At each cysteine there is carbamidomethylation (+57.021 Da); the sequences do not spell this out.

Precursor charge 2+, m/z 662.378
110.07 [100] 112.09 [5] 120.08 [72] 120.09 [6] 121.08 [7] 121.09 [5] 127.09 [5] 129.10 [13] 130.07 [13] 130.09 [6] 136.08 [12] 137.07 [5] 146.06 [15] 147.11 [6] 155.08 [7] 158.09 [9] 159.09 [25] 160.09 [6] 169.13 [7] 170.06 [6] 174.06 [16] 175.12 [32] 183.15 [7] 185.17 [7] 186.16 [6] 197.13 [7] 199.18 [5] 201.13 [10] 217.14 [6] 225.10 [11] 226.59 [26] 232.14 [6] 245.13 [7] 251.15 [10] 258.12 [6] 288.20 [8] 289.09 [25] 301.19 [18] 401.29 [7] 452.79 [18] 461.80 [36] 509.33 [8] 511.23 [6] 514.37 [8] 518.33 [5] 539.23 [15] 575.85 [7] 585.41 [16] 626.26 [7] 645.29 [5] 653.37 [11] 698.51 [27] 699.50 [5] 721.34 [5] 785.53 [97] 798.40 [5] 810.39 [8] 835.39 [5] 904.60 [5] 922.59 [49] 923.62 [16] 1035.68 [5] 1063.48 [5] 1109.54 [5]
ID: [Acetyl]-MDLHSLALILR
ID confidence: confident
PTMs: acetylation on the N-terminus
Calculated monoisotopic mass: 1322.7380 Da
Matched intensity: 59%
Bonds covered: 10 of 10
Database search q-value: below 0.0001
Observed mass: 1322.741 Da
Order not fixed by the main ion series: none
Interpreted peaks:
ion	m/z
Imm-H	110.07
Imm-R-NH3	112.09
a1+	146.06
y1-NH3+	158.09
b1+	174.06
y1+	175.12
int(SL)	201.13
int(HS)	225.10
int(LH)	251.15
y2+	288.20
b2+	289.09
y3+	401.29
y8-H2O++	452.79
y8++	461.80
y9-H2O++	509.33
a4+	511.23
y4+	514.37
y9++	518.33
b4+	539.23
y10++	575.85
y5+	585.41
b5+	626.26
precursor-H2O++	653.37
b6-H2O+	721.34
y7+	785.53
b7+	810.39
y8+	922.59
y9+	1035.68

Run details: The sample derives from Arabidopsis thaliana. Experimental condition: strain: Col-0; genotype: wild type; treatment: 15N metabolic labelling. Proteolysis was carried out with trypsin. Instrument and fragmentation method: Orbitrap Exploris 240, HCD.